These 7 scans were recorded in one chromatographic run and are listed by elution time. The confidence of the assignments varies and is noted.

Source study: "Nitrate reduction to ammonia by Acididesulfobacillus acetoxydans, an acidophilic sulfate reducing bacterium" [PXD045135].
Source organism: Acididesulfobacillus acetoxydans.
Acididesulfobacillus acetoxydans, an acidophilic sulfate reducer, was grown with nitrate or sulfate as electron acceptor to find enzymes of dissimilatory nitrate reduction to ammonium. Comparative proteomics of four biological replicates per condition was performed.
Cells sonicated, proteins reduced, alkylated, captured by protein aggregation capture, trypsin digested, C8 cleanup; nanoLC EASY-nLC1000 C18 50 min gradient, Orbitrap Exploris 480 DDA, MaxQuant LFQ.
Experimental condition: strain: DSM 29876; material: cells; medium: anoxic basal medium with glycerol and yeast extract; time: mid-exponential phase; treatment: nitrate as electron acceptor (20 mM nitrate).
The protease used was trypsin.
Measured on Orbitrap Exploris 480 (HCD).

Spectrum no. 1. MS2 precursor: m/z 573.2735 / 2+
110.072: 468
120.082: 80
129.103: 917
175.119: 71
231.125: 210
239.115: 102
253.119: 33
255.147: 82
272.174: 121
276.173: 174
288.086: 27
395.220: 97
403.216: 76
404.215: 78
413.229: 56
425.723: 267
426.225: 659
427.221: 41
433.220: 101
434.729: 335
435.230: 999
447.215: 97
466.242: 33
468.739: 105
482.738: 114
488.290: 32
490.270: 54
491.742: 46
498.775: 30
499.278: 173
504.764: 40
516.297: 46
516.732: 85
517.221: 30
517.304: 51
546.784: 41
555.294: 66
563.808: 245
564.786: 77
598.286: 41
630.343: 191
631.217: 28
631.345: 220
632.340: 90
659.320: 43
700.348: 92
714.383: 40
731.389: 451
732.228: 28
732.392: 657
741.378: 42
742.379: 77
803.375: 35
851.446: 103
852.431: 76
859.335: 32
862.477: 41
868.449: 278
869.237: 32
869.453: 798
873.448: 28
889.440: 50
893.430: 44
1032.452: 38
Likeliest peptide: no peptide assigned
A peptide near this m/z would explain some peaks: FKHTNIMPR, 2+, precursor 572.31. Ions: 175.12: y(1), 272.17: y(2), 276.17: b(2), 413.23: b(3), 516.30: y(4), 630.34: y(5), 731.39: y(6), 868.45: y(7)

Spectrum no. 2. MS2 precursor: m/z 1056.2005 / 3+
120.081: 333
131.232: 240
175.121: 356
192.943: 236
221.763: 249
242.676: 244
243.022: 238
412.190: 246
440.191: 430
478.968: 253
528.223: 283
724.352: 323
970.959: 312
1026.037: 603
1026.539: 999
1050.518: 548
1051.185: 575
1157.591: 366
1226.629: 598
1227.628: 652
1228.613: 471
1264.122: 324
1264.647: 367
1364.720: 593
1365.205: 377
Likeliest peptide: no peptide assigned

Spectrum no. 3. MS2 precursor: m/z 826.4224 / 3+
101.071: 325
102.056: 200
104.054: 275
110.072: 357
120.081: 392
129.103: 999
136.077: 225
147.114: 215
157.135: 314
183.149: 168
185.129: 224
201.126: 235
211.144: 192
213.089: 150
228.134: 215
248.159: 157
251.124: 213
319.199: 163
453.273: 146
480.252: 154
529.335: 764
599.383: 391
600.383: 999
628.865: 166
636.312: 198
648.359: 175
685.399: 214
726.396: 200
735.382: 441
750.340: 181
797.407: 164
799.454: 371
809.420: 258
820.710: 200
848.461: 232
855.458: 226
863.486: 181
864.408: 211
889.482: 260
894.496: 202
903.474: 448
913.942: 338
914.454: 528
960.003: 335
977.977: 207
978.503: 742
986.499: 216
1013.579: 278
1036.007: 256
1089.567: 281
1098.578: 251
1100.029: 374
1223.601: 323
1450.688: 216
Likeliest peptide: no confident match
A peptide near this m/z would explain some peaks: LQEHQVLMEDVQKGGLLQETEQDLLDKFSLHPLATK, 5+, precursor 827.04. Ions: 147.11: y(1), 248.16: y(2), 319.20: y(3), 529.34: y(5), 636.31: b(5), 735.38: b(6), 848.46: b(7), 1013.58: y(9)

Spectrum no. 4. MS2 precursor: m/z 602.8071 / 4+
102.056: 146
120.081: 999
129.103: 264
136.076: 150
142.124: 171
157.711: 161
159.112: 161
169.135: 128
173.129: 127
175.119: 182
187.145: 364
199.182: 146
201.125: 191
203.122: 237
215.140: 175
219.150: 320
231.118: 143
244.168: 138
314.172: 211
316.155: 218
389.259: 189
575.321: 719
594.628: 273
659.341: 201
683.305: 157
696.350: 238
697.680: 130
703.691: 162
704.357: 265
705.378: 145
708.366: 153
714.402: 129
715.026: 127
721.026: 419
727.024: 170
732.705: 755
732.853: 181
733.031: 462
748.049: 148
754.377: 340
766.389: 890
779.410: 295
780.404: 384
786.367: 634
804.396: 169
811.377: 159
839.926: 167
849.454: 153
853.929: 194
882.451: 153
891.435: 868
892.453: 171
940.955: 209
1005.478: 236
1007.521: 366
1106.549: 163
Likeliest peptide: no reliable match

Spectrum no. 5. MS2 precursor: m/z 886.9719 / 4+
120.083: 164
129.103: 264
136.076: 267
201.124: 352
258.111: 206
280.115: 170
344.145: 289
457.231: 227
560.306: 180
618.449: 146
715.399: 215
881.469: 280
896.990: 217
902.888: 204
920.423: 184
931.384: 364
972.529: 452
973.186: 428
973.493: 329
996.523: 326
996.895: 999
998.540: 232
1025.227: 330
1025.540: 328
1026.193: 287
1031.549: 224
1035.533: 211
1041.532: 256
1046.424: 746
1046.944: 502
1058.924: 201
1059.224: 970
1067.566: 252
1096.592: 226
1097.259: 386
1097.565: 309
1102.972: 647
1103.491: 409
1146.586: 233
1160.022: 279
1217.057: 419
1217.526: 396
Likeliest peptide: none found

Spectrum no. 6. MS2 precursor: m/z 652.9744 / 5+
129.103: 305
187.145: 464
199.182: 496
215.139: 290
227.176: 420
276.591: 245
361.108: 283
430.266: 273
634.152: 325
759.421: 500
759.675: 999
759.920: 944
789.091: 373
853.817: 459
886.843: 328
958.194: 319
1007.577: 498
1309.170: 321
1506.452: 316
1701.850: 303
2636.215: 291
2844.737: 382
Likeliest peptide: unknown

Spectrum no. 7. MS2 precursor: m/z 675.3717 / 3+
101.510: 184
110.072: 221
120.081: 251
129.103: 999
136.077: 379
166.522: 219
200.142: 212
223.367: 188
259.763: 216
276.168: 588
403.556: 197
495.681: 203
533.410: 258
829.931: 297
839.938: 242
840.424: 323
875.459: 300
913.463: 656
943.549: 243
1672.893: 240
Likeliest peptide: no peptide assigned